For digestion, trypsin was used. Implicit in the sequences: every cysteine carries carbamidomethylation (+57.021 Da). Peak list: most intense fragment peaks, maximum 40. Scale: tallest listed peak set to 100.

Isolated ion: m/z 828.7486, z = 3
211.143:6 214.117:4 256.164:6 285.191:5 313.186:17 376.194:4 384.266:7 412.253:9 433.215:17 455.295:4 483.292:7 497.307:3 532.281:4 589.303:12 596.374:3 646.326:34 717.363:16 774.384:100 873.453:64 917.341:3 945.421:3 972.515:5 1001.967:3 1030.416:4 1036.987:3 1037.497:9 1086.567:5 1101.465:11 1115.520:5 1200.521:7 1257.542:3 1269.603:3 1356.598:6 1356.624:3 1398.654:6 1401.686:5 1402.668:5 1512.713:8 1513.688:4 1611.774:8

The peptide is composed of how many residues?
27 amino acid residues.

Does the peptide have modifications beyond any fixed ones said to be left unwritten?
None to report.

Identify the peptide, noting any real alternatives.
  GVVGVALDEDKGEENVVGAGGVGGSGR [near certain]

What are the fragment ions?
214.117 int(NV); 256.164 b3; 285.191 a4; 313.186 b4; 376.194 y4; 412.253 b5; 433.215 y5; 455.295 a6; 483.292 b6; 532.281 y6; 589.303 y7; 596.374 b7; 646.326 y8; 717.363 y9; 774.384 y10; 873.453 y11; 972.515 y12; 1036.987 y22²⁺; 1086.567 y13; 1398.654 b14; 1401.686 y16; 1512.713 b15; 1611.774 b16

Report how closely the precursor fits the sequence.
Theory gives m/z 828.7490; the error is then -0.5 ppm.

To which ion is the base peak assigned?
The peak at m/z 774.384 is y10: the last 10 residues (GAGGVGGSGR), charge 1+.

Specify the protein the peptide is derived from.
DNA helicase (SMACR_00344, A0A8S8ZBL5), residues 138 to 164; number of other genes with the same peptide: 1.